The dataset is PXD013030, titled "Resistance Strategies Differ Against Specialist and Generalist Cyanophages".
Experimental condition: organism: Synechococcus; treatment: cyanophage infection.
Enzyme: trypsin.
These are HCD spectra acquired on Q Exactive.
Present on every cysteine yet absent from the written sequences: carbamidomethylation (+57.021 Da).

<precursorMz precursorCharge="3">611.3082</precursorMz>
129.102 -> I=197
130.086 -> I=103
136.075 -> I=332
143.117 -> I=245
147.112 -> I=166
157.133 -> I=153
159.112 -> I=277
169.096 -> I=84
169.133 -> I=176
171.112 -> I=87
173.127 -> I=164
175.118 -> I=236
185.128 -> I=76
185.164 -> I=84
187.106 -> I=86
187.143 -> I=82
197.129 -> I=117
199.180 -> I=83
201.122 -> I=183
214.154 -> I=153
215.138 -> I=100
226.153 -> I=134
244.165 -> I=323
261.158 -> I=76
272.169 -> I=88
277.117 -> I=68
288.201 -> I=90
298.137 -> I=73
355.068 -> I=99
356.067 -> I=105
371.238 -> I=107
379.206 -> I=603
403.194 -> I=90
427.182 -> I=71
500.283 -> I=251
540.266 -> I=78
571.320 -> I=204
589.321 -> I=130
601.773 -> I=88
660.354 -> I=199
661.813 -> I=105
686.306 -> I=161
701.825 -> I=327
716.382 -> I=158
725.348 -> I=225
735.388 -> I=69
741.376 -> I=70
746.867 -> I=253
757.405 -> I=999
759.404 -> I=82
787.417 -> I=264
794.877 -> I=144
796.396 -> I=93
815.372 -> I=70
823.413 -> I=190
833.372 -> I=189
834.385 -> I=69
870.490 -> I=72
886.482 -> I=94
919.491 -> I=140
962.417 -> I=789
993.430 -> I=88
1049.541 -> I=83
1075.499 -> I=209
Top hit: GEDRDLFELPAEELAK
Confidence in the match: secure
PTMs: none | Formula: C80H126N20O29 | Share of listed intensity explained: 39% | Cleavages seen: 7 of 15 | Termini: one end was not made by the enzyme
Peak assignments: y1-18 = 129.102; y1-17 = 130.086; y1 = 147.112; y2-17 = 201.122; internal PAE = 298.137; y7^2 = 379.206; internal PAEE = 427.182; internal PAEEL = 540.266; y5 = 589.321; y6 = 660.354; b6 = 686.306; y7 = 757.405; b7-18 = 815.372; b7 = 833.372; y8 = 870.490; b8 = 962.417; b9 = 1075.499